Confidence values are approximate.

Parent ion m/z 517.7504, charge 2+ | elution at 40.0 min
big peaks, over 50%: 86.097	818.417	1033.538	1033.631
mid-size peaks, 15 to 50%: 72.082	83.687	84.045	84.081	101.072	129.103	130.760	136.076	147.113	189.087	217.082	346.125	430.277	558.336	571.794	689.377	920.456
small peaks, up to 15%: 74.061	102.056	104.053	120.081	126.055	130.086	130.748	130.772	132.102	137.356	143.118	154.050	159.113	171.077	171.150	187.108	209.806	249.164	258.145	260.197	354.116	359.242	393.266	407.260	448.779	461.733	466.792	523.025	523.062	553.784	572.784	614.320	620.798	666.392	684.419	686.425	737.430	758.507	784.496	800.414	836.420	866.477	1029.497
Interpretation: SEEMQARAL
Match confidence: 0.99
Close rivals: none found
Molecular formula: C41H71N13O16S | Calculated monoisotopic mass: 1033.4862 Da | Explained intensity: 37% | Source protein: Prostacyclin synthase (PTGIS, Q16647) | Protein positions: 269-277 | Organism: Homo sapiens
Ion assignments:
y1 +L 132.102
y3 +RA 359.242
y4 +A 430.277
y5 +Q 558.336
y6 +M 689.377
y7 +E 818.417
b2 +SE 217.082
b3 +E 346.125
y7-18 800.414
a2 189.087
imm. E-18 84.045
imm. L/I 86.097
imm. Q 101.072
imm. E 102.056
imm. M 104.053

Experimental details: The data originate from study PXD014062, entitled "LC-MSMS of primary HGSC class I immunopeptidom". Sample from Homo sapiens. The sample: material: ovarian tumor tissue; clinical group: high-grade serous ovarian carcinoma; extract: MHC class I immunoprecipitated peptides (W6/32). Note that the peptides were measured with no protease digestion. Acquisition was done on Q Exactive HF.